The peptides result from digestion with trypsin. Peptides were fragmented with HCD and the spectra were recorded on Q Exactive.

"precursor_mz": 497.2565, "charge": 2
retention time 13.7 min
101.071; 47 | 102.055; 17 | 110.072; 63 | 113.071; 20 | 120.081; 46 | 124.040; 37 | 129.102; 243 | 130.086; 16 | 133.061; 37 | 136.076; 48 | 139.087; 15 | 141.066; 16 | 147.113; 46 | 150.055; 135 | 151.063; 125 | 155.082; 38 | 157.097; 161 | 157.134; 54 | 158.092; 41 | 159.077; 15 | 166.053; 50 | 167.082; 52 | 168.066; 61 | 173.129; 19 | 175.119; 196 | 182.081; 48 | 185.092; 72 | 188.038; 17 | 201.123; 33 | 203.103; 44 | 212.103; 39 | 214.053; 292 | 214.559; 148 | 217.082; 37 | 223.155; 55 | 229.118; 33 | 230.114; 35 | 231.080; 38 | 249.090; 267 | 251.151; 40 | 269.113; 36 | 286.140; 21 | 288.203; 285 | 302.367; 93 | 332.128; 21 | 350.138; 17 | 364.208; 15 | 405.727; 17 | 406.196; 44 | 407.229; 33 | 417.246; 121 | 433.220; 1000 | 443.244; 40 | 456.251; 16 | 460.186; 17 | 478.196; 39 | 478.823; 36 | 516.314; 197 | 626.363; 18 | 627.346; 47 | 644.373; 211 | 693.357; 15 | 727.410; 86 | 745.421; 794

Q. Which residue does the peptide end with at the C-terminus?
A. That is arginine (R).

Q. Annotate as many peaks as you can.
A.
| m/z | ion |
|---|---|
| 175.119 | y_1 |
| 288.203 | y_2 |
| 417.246 | y_3 |
| 516.314 | y_4 |
| 644.373 | y_5 |
| 745.421 | y_6 |
| 249.090 | b_2 |
| 350.138 | b_3 |
| 478.196 | b_4 |
| 158.092 | y_1-NH3 |
| 626.363 | y_5-H2O |
| 627.346 | y_5-NH3 |
| 727.410 | y_6-H2O |
| 364.208 | y_6-H2O^2 |
| 185.092 | b_2-CH4SO |
| 231.080 | b_2-H2O |
| 286.140 | b_3-CH4SO |
| 332.128 | b_3-H2O |
| 460.186 | b_4-H2O |
| 201.123 | VE-CO internal |
| 212.103 | TQ-H2O internal |
| 229.118 | VE internal |
| 230.114 | TQ internal |
| 101.071 | Imm-Q |
| 102.055 | Imm-E |

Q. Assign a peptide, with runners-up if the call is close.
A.
- TM(ox)TQVEIR, 99%

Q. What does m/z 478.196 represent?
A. What appears at m/z 478.196 is b_4, namely the first 4 residues (TMTQ), charge 1+.

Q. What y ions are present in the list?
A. y1, y2, y3, y4, y5 and y6.